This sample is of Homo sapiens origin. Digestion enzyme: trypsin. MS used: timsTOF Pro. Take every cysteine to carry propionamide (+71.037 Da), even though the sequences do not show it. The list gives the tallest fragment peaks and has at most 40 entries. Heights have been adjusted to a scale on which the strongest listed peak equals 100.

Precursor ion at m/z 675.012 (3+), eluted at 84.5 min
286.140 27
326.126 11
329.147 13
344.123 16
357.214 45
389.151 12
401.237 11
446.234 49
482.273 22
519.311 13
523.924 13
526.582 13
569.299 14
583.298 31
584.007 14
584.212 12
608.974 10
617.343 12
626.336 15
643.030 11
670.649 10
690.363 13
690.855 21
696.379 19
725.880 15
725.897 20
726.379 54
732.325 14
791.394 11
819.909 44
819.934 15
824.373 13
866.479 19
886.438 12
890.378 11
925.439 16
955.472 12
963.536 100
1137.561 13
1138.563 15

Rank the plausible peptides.
LGDVGMAELCPGLLHPSSR [0.99]

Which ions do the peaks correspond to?
286.140 = b3, 329.147 = int(GDVG), 389.151 = int(GMAE), 446.234 = y4, 482.273 = y9++, 569.299 = y10++, 583.298 = y5, 690.363 = y12++, 696.379 = y6, 725.880 = y13++, 791.394 = y14++, 819.909 = y15++, 866.479 = y8, 886.438 = b9, 955.472 = y18++, 963.536 = y9, 1137.561 = y10, 1138.563 = y10 iso1

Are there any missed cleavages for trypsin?
Missed cleavages: none.

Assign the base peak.
That peak, m/z 963.536, is y9: the last 9 residues (PGLLHPSSR), charge 1+.